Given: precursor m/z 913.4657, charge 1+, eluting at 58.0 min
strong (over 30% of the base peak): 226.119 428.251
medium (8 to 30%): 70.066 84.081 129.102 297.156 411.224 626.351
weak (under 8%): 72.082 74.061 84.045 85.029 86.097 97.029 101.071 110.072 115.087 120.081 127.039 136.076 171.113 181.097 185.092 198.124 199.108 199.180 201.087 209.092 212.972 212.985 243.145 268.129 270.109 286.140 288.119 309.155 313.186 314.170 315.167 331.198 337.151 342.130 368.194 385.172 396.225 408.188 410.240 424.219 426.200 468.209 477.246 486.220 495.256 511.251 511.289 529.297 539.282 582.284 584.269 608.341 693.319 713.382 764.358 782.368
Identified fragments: y3 = 331.198, y4 = 428.251, y5 = 529.297, y6 = 626.351, y7 = 713.382, b2 = 201.087, b3 = 288.119, b4 = 385.172, b5 = 486.220, b8 = 782.368, y3-H2O = 313.186, y4-H2O = 410.240, y4-NH3 = 411.224, y5-H2O = 511.289, y6-H2O = 608.341, b5-H2O = 468.209, b7-H2O = 693.319, b8-H2O = 764.358, internal-PT-CO = 171.113, internal-PT-H2O = 181.097, internal-SP = 185.092, internal-PQ-CO = 198.124, internal-PT = 199.108, internal-PQ = 226.119, internal-SPT-H2O = 268.129, internal-SPT = 286.140, internal-PQA = 297.156, internal-PTPQ = 424.219, internal-PTPQA = 495.256, P immonium = 70.066, T immonium = 74.061, E-H2O immonium = 84.045, L/I immonium = 86.097, Q immonium = 101.071
Rank 1: AESPTPQAL
Confidence: 0.99
Elemental formula: C39H64N10O15 | Error: +3.5 ppm | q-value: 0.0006 | Protein: Uroporphyrinogen-III synthase (Mgu, P10746) | Position in protein: 243-251 | Measured neutral mass: 912.458 Da | Stretches of unproven order: A1-E2, Q7-A8

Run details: The sample comes from Homo sapiens. Conditions of this sample: strain: HAP1; material: cultured cells; extract: HLA class I immunopeptides (W6/32 immunoprecipitation). These peptides were analyzed without prior protease digestion. Instrument and fragmentation method: Q Exactive HF, HCD.